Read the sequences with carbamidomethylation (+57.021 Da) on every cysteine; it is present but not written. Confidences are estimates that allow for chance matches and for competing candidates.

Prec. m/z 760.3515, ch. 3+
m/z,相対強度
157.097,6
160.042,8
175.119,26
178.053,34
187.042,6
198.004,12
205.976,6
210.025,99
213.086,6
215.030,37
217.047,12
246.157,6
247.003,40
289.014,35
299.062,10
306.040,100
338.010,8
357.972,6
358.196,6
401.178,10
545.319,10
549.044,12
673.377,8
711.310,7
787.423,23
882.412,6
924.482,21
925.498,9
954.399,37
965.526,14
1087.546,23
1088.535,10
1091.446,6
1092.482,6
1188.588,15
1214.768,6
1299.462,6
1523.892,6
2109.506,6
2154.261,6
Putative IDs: {"ERDFYQDHTYHNQWIAR": "almost certain, 99%"}
PTMs: none; Molecular formula: C102H139N31O30; Precursor mass error: +1.0 ppm; Explained intensity: 27%; Bonds covered: 11 of 16; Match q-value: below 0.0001; Organism: Leishmania tarentolae; Stretches of unproven order: E1-D3, F4-Y5, Q6-D7, W14-I15
Fragment ions: 175.119 [y1+], 246.157 [y2+], 401.178 [b3+], 545.319 [y4+], 673.377 [y5+], 711.310 [b5+], 787.423 [y6+], 924.482 [y7+], 954.399 [b7+], 1087.546 [y8+], 1091.446 [b8+], 1188.588 [y9+]

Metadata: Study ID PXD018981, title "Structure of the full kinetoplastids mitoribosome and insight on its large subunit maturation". The study covers Leishmania tarentolae and Trypanosoma cruzi cruzi. The digest was prepared with trypsin. Fragmentation was carried out by HCD, with Q Exactive as the instrument.